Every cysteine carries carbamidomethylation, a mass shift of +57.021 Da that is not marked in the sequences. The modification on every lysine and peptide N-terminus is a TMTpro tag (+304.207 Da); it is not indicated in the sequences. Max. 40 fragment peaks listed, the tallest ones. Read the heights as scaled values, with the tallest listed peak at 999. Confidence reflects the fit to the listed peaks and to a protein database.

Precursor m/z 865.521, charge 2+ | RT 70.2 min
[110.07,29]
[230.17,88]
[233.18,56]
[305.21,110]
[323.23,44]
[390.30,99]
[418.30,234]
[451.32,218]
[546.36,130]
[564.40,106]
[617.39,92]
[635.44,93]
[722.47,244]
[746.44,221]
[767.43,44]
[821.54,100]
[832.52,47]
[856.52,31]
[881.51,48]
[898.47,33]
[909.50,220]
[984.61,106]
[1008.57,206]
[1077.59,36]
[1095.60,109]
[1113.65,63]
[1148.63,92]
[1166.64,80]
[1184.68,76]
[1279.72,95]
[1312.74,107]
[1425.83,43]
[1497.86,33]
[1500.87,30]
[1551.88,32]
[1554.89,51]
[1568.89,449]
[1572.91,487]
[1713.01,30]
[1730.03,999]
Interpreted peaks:
mz,ion
305.21,intact tag
390.30,a1
418.30,b1
451.32,y1
546.36,b2
564.40,y2
617.39,b3
635.44,y3
722.47,y4
746.44,b4
821.54,y5
856.52,precursor-H2O++
881.51,a5
909.50,b5
984.61,y6
1008.57,b6
1077.59,b7-H2O
1095.60,b7
1113.65,y7
1148.63,b8-H2O
1166.64,b8
1184.68,y8
1279.72,b9
1312.74,y9
1730.03,precursor
Peptide call: IQAEYVSALK (prob. 99%)
Formula: C67[13C]14H134N14[15N]4O22 | Calculated mass: 1729.0271 Da | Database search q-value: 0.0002 | Organism: Rattus norvegicus | Order not fixed by the main ion series: none

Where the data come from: The specimen is from Rattus norvegicus. Recorded for this sample: material: hippocampus; time: aged (70 weeks old at start); tmt mix: ethanol gavage and water gavage rats; fraction: 9. enzyme=trypsin. Analysis was carried out on Q Exactive HF.